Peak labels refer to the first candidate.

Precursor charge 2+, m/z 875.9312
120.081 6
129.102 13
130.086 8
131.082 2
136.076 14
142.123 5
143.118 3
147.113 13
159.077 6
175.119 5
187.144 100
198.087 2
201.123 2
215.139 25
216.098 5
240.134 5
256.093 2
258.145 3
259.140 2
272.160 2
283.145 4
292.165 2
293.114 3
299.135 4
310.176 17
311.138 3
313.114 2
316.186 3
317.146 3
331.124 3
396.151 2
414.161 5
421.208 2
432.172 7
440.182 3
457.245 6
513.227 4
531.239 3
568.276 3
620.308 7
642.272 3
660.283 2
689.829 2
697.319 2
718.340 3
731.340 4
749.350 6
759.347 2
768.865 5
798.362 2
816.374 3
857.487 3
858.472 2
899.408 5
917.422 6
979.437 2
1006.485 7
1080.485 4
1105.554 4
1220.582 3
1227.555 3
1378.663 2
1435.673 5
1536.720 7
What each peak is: 147.11 y1 +K, 310.18 y2 +Y, 457.25 y3 +F, 620.31 y4 +Y, 749.35 y5 +E, 1006.49 y7 +EK, 1105.55 y8 +V, 1220.58 y9 +D, 1378.66 y11 +GT, 689.83 y11²⁺, 1435.67 y12 +G, 718.34 y12²⁺, 1536.72 y13 +T, 768.87 y13²⁺, 215.14 b2 +TI, 316.19 b3 +T, 129.10 y1-H2O, 130.09 y1-NH3, 292.17 y2-H2O, 731.34 y5-H2O, 187.14 a2, 131.08 int. TG-CO, 159.08 int. TG, 198.09 int. TGG-H2O, 216.10 int. TGG, 240.13 int. EK-H2O, 258.15 int. EK, 272.16 int. ITG, 283.15 int. YF-CO, 293.11 int. EY, 311.14 int. YF, 317.15 int. TGGT, 331.12 int. GGTD, 421.21 int. KEY, 440.18 int. EYF, 568.28 int. KEYF, 120.08 imm. F, 136.08 imm. Y
Peptide candidates:
* TITGGTDVEKEYFYK	99%
PTMs: none
Calculated mass: 1749.8461 Da
Matched intensity: 79%
Cleavages seen: 11 of 14
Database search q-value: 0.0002
From protein: Oligopeptide/dipeptide ABC transporter, periplasmic peptide-binding protein, putative (TDE_0985, Q73P15)
Organism: Treponema denticola
Neutral mass: 1749.848 Da
Order not shown by the fragments: T1-I2, G5-T6, E9-K10

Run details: The material is from Treponema denticola ATCC 35405. Experimental condition: strain: ATCC 35405. Digested with trypsin. Instrument = Q Exactive.